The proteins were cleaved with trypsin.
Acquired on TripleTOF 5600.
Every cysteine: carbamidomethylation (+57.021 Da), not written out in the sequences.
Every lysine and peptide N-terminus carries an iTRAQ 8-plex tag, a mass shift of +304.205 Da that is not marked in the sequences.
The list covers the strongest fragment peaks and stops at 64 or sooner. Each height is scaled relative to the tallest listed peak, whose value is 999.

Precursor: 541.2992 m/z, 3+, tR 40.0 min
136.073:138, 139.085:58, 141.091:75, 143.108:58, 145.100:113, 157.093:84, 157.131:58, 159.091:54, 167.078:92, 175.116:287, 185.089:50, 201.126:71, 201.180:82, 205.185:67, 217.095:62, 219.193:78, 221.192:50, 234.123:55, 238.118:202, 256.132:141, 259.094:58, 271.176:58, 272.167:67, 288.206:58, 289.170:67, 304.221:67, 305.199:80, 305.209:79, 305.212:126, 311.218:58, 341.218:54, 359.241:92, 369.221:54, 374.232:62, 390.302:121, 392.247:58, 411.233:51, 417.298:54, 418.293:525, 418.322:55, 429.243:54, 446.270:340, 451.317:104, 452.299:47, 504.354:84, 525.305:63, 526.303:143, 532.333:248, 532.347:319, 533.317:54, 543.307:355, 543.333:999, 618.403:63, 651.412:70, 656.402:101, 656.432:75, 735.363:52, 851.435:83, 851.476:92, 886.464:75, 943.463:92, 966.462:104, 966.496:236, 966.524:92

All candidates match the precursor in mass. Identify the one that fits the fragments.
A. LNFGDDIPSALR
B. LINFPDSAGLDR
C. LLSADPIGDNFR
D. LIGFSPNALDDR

A - LNFGDDIPSALR. Matches among the b and y ions: 11 for A, 2 for B, 3 for C and 2 for D.

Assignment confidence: secure
Peak identities: 175.116 = y1; 288.206 = y2; 359.241 = y3; 446.270 = y4; 543.333 = y5; 272.167 = y5++; 656.402 = y6; 886.464 = y8; 418.293 = b1; 532.333 = b2; 966.496 = b6; 271.176 = y2-NH3; 429.243 = y4-NH3; 525.305 = y5-H2O; 526.303 = y5-NH3; 390.302 = a1; 504.354 = a2; 651.412 = a3; 238.118 = int. PSA-H2O; 256.132 = int. PSA; 305.212 = cleaved tag